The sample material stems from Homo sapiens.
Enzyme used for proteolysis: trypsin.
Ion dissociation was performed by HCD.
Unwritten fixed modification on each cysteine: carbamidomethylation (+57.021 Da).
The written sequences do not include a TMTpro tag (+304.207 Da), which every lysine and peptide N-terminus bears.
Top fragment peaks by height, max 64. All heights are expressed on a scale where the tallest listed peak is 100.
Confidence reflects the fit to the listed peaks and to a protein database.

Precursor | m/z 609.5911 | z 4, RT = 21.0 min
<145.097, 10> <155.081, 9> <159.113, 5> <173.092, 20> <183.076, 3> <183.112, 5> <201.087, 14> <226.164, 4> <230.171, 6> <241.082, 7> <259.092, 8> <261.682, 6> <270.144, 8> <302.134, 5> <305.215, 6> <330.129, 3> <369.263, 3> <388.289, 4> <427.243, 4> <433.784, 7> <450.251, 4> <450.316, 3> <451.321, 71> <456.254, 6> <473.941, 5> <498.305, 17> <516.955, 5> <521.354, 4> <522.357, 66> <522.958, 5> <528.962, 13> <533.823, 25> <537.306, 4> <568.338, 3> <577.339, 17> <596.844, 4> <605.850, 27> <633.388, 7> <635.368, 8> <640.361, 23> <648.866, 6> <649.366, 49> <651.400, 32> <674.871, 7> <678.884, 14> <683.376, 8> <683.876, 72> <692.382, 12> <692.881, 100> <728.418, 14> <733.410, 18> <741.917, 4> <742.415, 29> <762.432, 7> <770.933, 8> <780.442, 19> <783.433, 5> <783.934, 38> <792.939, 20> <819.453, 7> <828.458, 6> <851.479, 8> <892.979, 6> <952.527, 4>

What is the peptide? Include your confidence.
KEEASGSSVTAEEAK
Probability correct: 0.99

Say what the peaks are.
int(TA-CO) at 145.097 | int(TA-H2O) at 155.081 | int(TA) at 173.092 | int(EA-H2O) at 183.076 | int(EA) at 201.087 | y1++ at 226.164 | int(EE-H2O) at 241.082 | int(EE) at 259.092 | y2++ at 261.682 | int(TAE) at 302.134 | whole tag at 305.215 | int(EEA) at 330.129 | b1++ at 369.263 | b2++ at 433.784 | y1+ at 451.321 | b3++ at 498.305 | y2+ at 522.357 | b4++ at 533.823 | b5-H2O++ at 568.338 | b5++ at 577.339 | b6-H2O++ at 596.844 | b6++ at 605.850 | y3-H2O+ at 633.388 | b7-H2O++ at 640.361 | b7++ at 649.366 | y3+ at 651.400 | b8-H2O++ at 683.876 | b8++ at 692.881 | b9-H2O++ at 733.410 | b9++ at 742.415 | y4-H2O+ at 762.432 | y4+ at 780.442 | b10-H2O++ at 783.934 | b10++ at 792.939 | b11-H2O++ at 819.453 | b11++ at 828.458 | y5+ at 851.479 | b12++ at 892.979 | y6+ at 952.527

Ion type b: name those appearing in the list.
b1, b2, b3, b4, b5, b6, b7, b8, b9, b10, b11 and b12.

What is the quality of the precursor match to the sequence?
Calculated m/z 609.5916 implies an error of -0.8 ppm.

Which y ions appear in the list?
y1, y2, y3, y4, y5 and y6.

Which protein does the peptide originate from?
X-ray repair cross-complementing protein 5 (XRCC5, P13010), residues 688 to 702.